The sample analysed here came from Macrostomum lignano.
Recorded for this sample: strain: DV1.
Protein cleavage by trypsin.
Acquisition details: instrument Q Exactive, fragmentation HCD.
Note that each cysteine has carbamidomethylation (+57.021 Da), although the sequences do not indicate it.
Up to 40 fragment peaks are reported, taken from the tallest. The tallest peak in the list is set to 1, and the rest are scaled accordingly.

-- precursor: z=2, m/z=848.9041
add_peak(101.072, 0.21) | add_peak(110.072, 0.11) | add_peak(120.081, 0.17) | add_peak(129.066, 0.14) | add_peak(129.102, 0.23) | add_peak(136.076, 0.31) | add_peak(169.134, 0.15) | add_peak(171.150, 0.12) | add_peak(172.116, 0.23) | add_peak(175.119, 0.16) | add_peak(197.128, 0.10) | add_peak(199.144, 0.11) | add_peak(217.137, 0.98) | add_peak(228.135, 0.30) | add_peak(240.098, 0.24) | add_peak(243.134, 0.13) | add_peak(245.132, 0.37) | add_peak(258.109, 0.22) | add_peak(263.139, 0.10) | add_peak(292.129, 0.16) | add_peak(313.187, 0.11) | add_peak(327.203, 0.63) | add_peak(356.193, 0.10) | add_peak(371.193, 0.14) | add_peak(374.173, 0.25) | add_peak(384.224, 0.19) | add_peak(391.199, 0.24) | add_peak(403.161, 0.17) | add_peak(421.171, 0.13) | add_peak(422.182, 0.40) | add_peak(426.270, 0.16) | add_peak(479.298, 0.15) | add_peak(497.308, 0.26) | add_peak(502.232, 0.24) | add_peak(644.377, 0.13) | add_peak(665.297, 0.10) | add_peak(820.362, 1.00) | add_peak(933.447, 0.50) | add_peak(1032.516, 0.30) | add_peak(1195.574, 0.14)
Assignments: 175.119 y1, 422.182 y3, 820.362 y7, 933.447 y8, 1032.516 y9, 1195.574 y10, 245.132 b2, 374.173 b3, 502.232 b4, 665.297 b5, 217.137 a2, 169.134 int(PV-CO), 197.128 int(PV), 240.098 int(EQ-H2O), 243.134 int(IE), 258.109 int(EQ), 263.139 int(YV), 292.129 int(QY), 371.193 int(IEQ), 391.199 int(QYV), 403.161 int(EQY-H2O), 421.171 int(EQY), 101.072 imm. Q, 136.076 imm. Y
Top candidate: MIEQYVLPVSDSCR
Reliability: confident, 99%
Modifications: only the fixed ones
Formula: C72H117N19O24S2
Calculated mass: 1695.7960 Da
Precursor error: -1.4 ppm
Cleavages seen: 8 of 13
Measured neutral mass: 1695.794 Da